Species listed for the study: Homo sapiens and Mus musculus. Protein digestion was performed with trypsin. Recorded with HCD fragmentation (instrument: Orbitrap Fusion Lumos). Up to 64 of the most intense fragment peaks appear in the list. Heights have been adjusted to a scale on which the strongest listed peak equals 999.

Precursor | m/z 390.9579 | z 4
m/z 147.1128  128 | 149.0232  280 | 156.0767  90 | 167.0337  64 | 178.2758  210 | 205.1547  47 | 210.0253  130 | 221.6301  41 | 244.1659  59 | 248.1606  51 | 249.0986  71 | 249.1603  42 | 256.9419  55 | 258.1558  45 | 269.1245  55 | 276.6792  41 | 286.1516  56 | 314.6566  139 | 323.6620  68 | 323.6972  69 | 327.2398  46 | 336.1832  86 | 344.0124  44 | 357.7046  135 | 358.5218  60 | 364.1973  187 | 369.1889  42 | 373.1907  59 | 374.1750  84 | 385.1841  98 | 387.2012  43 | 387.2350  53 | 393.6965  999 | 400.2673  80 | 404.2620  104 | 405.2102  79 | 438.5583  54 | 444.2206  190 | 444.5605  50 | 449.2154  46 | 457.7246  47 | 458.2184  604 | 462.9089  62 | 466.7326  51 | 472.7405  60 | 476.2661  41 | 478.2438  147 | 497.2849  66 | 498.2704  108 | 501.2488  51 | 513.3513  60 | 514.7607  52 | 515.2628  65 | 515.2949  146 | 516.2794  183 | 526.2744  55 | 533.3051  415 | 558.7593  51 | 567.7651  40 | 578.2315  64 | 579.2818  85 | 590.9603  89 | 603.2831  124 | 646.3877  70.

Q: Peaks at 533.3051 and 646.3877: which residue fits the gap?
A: They sit 113.0826 apart, and that matches leucine or isoleucine (L/I) (residue mass 113.0841).

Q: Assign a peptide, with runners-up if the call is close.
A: RERTQDEIERTK (firm)

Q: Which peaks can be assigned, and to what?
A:
- y1, 147.1128
- y2, 248.1606
- y3, 404.2620
- y4, 533.3051
- y5, 646.3877
- y5^2, 323.6972
- b2, 286.1516
- b3^2, 221.6301
- b5^2, 336.1832
- b6^2, 393.6965
- b7^2, 458.2184
- b8^2, 514.7607
- b9^2, 579.2818
- b10^3, 438.5583
- y3-NH3, 387.2350
- y4-H2O, 515.2949
- y4-NH3, 516.2794
- y8-NH3^2, 501.2488
- b2-NH3, 269.1245
- b4-NH3, 526.2744
- b6-NH3^2, 385.1841
- b7-H2O^2, 449.2154
- a2, 258.1558
- int(ERT-H2O), 369.1889
- int(ERT), 387.2012
- b8^2+i, 515.2628

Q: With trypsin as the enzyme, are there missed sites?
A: 3: after R1, R3 and R10.